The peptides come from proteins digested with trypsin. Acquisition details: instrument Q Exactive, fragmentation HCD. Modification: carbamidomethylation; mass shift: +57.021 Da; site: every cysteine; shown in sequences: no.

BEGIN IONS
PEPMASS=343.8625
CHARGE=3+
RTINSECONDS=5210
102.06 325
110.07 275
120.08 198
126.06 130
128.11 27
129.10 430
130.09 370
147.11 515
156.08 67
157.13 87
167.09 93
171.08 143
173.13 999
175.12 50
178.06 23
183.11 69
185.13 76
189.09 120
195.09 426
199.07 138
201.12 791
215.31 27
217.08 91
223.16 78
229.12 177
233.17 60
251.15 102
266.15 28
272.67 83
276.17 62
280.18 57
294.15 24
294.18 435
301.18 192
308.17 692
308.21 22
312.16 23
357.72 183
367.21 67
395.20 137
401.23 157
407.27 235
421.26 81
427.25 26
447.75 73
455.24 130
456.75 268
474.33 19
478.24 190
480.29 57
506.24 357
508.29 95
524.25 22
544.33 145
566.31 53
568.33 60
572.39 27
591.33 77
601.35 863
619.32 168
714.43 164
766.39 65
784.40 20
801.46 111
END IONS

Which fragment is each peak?
147.11,y_1
294.18,y_2
407.27,y_3
544.33,y_4
272.67,y_4^2
601.35,y_5
301.18,y_5^2
714.43,y_6
357.72,y_6^2
801.46,y_7
401.23,y_7^2
229.12,b_2
312.16,b_6^2
129.10,y_1-H2O
130.09,y_1-NH3
276.17,y_2-H2O
456.75,y_8-H2O^2
201.12,a_2
167.09,internal-GH-CO
189.09,internal-ES-CO
195.09,internal-GH
199.07,internal-ES-H2O
217.08,internal-ES
223.16,internal-HI-CO
251.15,internal-HI
308.17,internal-LGH
395.20,internal-SLGH
421.26,internal-LGHI
455.24,internal-GHIF
102.06,imm. E
110.07,imm. H
120.08,imm. F

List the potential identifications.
{"VESLGHIFK": 0.99}

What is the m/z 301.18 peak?
The signal at m/z 301.18 corresponds to y_5^2, namely the last 5 residues (GHIFK), charge 2+.

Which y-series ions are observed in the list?
y1, y2, y3, y4, y5, y6 and y7.

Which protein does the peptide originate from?
Retinoblastoma-associated protein (RB1, Q90600, Gallus gallus), residues 409 to 417.

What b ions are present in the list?
b2 and b6.